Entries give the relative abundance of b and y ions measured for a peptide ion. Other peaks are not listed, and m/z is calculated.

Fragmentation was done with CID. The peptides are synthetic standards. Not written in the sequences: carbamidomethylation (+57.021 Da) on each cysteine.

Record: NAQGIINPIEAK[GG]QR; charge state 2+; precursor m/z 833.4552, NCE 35
303.18 ... 3 = y2
314.15 ... 5 = b3
371.17 ... 6 = b4
478.27 ... 2 = y7++
484.25 ... 15 = b5
535.29 ... 6 = y8++
545.32 ... 14 = y3
591.83 ... 2 = y9++
597.34 ... 13 = b6
616.35 ... 23 = y4
648.38 ... 2 = y10++
676.89 ... 10 = y11++
711.38 ... 16 = b7
740.92 ... 18 = y12++
745.40 ... 17 = y5
746.40 ... 3 = b13++
776.43 ... 23 = y13++
808.43 ... 3 = b8
858.48 ... 4 = y6
921.52 ... 4 = b9
955.53 ... 88 = y7
1050.56 ... 7 = b10
1069.57 ... 100 = y8
1121.59 ... 4 = b11
1182.66 ... 59 = y9
1295.74 ... 5 = y10
1352.76 ... 18 = y11
1363.73 ... 4 = b12
1491.79 ... 3 = b13

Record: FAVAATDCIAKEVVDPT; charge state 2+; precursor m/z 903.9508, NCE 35
332.15 ... 20 = y3
431.21 ... 5 = y4
460.26 ... 2 = b5
530.28 ... 3 = y5
561.30 ... 1 = b6
574.79 ... 2 = b11++
639.31 ... 33 = b12++
659.32 ... 5 = y6
676.33 ... 2 = b7
688.85 ... 36 = b13++
738.38 ... 15 = b14++
745.36 ... 2 = y14++
787.42 ... 11 = y7
794.90 ... 3 = y15++
795.90 ... 23 = b15++
830.42 ... 3 = y16++
836.36 ... 2 = b8
844.42 ... 18 = b16++
858.46 ... 6 = y8
949.44 ... 5 = b9
971.54 ... 1 = y9
1020.48 ... 9 = b10
1131.57 ... 3 = y10
1148.58 ... 10 = b11
1246.60 ... 2 = y11
1277.62 ... 13 = b12
1347.65 ... 2 = y12
1376.69 ... 27 = b13
1475.76 ... 79 = b14
1590.78 ... 100 = b15

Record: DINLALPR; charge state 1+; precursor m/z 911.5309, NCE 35
272.17 ... 2 = y2
343.16 ... 5 = b3
385.26 ... 2 = y3
456.29 ... 8 = y4
527.28 ... 13 = b5
569.38 ... 4 = y5
640.37 ... 6 = b6
683.42 ... 3 = y6
796.50 ... 100 = y7